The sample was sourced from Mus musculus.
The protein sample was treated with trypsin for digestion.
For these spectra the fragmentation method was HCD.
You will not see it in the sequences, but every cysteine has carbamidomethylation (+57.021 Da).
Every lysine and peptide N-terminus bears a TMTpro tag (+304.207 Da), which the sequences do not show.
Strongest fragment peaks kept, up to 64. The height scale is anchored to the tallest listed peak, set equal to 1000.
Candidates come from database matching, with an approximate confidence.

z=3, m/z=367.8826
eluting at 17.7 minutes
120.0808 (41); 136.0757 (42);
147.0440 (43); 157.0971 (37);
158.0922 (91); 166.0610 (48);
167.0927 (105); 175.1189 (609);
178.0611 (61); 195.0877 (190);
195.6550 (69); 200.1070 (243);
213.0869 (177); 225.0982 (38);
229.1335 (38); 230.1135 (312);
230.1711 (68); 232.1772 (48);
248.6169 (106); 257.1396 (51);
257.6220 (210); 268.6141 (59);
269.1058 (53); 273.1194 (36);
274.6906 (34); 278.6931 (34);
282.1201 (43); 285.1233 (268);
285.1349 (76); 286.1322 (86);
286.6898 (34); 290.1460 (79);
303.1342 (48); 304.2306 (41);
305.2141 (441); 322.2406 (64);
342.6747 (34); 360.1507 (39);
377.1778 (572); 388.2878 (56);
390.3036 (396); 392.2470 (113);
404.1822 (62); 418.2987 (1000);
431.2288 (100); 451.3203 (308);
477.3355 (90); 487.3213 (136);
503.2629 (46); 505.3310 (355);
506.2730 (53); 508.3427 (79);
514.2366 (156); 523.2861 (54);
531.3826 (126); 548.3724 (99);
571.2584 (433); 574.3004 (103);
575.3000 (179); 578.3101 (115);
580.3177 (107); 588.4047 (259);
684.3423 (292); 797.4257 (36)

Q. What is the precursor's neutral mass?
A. With 1.00728 as the proton mass, (m/z − 1.00728) × 3 = 1100.626 Da.

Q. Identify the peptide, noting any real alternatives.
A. ILGHSDR (0.99)

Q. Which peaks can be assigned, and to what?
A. 175.1189 -> y1, 290.1460 -> y2, 377.1778 -> y3, 514.2366 -> y4, 257.6220 -> y4(2+), 571.2584 -> y5, 286.1322 -> y5(2+), 684.3423 -> y6, 342.6747 -> y6(2+), 418.2987 -> b1, 531.3826 -> b2, 588.4047 -> b3, 158.0922 -> y1-NH3, 273.1194 -> y2-NH3, 360.1507 -> y3-NH3, 248.6169 -> y4-H2O(2+), 390.3036 -> a1, 167.0927 -> internal-GH-CO, 195.0877 -> internal-GH, 225.0982 -> internal-HS, 282.1201 -> internal-GHS, 305.2141 -> whole tag